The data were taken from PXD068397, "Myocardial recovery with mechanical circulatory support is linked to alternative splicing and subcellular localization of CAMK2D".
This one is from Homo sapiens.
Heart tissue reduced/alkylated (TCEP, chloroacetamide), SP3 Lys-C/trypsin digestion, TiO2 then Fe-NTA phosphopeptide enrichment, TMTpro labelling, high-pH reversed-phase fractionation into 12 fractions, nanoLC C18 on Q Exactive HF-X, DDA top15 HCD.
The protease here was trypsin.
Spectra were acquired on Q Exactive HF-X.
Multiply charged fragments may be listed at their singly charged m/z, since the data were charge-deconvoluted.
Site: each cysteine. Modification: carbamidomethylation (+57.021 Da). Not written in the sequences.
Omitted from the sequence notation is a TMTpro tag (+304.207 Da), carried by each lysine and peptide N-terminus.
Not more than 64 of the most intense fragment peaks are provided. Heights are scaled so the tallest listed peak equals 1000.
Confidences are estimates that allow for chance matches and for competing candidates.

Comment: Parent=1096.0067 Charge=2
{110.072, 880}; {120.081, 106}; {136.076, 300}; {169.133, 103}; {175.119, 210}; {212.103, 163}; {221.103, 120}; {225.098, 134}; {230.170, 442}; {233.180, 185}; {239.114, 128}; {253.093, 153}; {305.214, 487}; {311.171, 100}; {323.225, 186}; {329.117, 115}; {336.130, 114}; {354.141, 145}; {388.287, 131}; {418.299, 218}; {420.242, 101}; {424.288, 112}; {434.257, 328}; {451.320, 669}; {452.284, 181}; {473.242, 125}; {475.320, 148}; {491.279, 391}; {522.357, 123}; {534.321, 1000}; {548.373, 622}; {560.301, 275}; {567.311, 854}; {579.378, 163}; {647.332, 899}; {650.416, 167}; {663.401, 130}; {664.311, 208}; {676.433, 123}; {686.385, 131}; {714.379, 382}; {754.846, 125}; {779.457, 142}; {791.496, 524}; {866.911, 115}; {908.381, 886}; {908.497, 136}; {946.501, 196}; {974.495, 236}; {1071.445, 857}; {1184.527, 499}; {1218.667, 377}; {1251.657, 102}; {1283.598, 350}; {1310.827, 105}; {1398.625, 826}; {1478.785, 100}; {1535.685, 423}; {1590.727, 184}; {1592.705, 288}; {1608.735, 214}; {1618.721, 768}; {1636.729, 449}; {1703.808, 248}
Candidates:
* DEDEDYIVDHTIIM(ox)Y: confident, 99%
PTMs: oxidation on M14
Calculated monoisotopic mass: 2189.9999 Da
Bond coverage: 10 of 14
Observed mass: 2189.999 Da
Specificity: one end was not made by the enzyme
Peak assignments: Imm-H (110.072); Imm-Y (136.076); cleaved tag (305.214); y2 (329.117); internal-DHT-H2O (336.130); internal-DHT (354.141); b1 (420.242); b3 (664.311); b5 (908.381); b6 (1071.445); b7 (1184.527); b8 (1283.598); b9 (1398.625); b10 (1535.685); a11 (1608.735); b11-H2O (1618.721); b11 (1636.729)